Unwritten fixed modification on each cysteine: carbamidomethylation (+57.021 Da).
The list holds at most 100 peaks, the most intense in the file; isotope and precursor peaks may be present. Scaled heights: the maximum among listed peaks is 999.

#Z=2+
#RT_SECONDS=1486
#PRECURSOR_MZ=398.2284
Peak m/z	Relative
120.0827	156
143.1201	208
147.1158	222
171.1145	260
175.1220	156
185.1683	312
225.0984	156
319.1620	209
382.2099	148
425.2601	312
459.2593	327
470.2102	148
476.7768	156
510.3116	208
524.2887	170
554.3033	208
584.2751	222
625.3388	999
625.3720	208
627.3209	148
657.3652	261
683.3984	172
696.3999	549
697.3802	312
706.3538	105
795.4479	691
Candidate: VAAELHR, 0.95
Elemental formula: C34H58N12O10
Share of listed intensity explained: 40%
Bond coverage: 4 of 6
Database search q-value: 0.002
Measured neutral mass: 794.442 Da
Residues whose order the peaks leave open: V1-A2, L5-H6
Labelled peaks:
y1: 175.1220
y3: 425.2601
y4: 554.3033
y5: 625.3388
b2: 171.1145
a2: 143.1201
parent: 795.4479

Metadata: Species in the dataset: Pan troglodytes and Pongo pygmaeus. Sample conditions: material: sperm cells. Digestion protease: trypsin. These spectra were measured on Orbitrap Fusion.